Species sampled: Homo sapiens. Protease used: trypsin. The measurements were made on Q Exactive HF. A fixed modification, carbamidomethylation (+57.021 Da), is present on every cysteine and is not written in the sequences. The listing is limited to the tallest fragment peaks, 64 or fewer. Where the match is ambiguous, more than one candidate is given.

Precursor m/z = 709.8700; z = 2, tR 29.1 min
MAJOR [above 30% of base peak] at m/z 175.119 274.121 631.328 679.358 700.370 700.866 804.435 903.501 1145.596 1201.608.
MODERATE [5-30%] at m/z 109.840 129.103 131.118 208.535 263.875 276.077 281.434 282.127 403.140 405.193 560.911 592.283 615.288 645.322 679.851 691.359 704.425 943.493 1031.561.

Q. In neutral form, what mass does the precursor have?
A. Subtract 1.00728 from the m/z and multiply the result by 2: 1417.725 Da.

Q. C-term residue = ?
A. Lysine (K)

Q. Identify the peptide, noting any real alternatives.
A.
1. ICNQVLVCERK - 90%

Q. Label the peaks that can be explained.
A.
  129.103 y(1)-H2O
  274.121 b(2)
  403.140 internal-CNQ
  592.283 y(4)
  615.288 b(5)
  804.435 y(6)
  903.501 y(7)
  1031.561 y(8)
  1145.596 y(9)

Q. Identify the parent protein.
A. Succinate--CoA ligase [ADP-forming] subunit beta, mitochondrial (SUCLA2, Q9P2R7), residues 151 to 161.

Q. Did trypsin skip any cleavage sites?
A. missed=1; after R10.